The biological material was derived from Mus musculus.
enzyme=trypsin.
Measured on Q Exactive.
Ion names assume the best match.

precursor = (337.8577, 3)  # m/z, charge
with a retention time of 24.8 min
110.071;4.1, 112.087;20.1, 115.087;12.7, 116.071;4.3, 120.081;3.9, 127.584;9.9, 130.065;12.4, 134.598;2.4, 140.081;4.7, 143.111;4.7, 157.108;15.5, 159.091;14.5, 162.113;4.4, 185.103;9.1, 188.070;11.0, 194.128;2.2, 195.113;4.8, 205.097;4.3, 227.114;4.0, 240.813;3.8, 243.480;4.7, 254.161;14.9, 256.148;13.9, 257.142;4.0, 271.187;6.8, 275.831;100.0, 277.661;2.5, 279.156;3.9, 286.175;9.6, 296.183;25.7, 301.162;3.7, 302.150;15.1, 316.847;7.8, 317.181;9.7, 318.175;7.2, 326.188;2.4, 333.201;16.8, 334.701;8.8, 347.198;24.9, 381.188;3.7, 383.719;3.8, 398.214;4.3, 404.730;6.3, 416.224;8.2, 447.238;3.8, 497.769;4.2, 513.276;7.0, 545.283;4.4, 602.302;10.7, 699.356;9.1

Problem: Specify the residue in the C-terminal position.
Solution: Tryptophan (W)

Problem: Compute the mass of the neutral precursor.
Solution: Computed: 1010.551 Da. Method: (m/z − 1.00728) × 3.

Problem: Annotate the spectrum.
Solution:
mz,ion
205.097,y1
302.150,y2
545.283,y4
602.302,y5
699.356,y6
157.108,b2 2+
277.661,b5 2+
296.183,b2-NH3
347.198,b6-NH3 2+
301.162,int. GSR
398.214,int. RPGS
112.087,R-NH3 immonium
159.091,W immonium

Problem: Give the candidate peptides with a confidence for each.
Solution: RRPGSRPW
ID confidence: very strong

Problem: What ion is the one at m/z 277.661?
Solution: Ion b5 2+ is the peak at m/z 277.661: the first 5 residues (RRPGS), charge 2+.